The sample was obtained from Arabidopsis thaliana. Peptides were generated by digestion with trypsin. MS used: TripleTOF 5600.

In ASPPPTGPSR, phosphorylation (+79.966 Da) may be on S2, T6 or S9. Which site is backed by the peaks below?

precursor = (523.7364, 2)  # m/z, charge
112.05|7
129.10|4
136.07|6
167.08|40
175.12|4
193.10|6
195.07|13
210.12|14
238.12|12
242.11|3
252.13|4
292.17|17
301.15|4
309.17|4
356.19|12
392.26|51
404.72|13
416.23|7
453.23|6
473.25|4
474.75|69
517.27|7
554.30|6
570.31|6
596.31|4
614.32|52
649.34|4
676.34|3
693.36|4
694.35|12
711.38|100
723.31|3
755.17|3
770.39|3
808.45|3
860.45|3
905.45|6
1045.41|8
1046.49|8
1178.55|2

Assigned site S2: AS[Phospho]PPPTGPSR. S2 accounts for y8++ at 404.72, y6 at 614.32 and y7 at 711.38, which T6 cannot do. Looking at y8++ at 404.72, y6 at 614.32 and y7 at 711.38, the match is with S2, not with S9.

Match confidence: 0.99
Explained peaks: y1 = 175.12 | b3-H3PO4 = 238.12 | y7++ = 356.19 | y8++ = 404.72 | y4 = 416.23 | precursor-H3PO4++ = 474.75 | y5 = 517.27 | y6-H2O = 596.31 | y6 = 614.32 | y7-H2O = 693.36 | y7-NH3 = 694.35 | y7 = 711.38